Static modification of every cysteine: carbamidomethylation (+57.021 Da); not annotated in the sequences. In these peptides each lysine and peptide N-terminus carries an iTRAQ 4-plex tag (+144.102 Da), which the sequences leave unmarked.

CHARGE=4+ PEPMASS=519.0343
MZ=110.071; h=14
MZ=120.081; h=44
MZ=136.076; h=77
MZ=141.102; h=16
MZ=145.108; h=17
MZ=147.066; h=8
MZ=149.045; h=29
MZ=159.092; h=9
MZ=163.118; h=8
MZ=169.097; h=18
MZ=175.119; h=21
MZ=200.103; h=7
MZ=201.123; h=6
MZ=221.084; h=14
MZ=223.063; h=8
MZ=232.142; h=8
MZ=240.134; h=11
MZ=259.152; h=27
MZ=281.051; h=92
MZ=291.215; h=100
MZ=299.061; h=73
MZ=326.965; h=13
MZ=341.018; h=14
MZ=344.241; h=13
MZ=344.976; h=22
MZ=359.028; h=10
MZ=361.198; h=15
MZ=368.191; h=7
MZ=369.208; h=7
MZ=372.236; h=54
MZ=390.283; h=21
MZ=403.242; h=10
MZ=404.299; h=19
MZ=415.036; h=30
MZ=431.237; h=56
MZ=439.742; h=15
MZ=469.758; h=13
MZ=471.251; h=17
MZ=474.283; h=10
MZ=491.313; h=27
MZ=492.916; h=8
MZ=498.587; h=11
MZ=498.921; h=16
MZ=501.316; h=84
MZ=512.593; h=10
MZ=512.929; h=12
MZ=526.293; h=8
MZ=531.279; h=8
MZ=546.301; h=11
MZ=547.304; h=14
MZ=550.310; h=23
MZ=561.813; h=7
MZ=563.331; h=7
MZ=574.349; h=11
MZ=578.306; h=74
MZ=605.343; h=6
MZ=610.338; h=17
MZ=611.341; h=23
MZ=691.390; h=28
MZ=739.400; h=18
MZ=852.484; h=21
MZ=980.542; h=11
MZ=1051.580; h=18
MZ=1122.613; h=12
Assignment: SAQFLYPAAQLQHLWR
How sure: very high
Close rivals: none in contention
Molecular formula: C95[13C]3H145N26[15N]O23 | Precursor mass error: +0.2 ppm | Explained intensity: 39% | Cleavages seen: 14 of 15 | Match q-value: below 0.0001 | Protein match: Alpha-mannosidase 2C1 (Man2c1, Q91W89) | Location: 553-568 | Residues the ladder does not order: A2-Q3
Interpreted peaks:
136.076 immonium Y
578.306 b4
431.237 b3
120.081 immonium F
691.390 b5
611.341 y4
550.310 a4
175.119 y1
852.484 y6
739.400 y5
1051.580 y8
145.108 intact tag
610.338 y10++
361.198 y2
110.071 immonium H
1122.613 y9
240.134 internal PAA
980.542 y7
403.242 a3
474.283 y3
159.092 immonium W
526.293 y8++
232.142 b1
368.191 internal PAAQ
561.813 y9++

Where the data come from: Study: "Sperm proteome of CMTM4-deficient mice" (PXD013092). Organism: Mus musculus. Experimental condition: material: sperm; itraq mix: Cmtm4 knockout and wild type. Digestion was done with trypsin. Instrument = Q Exactive.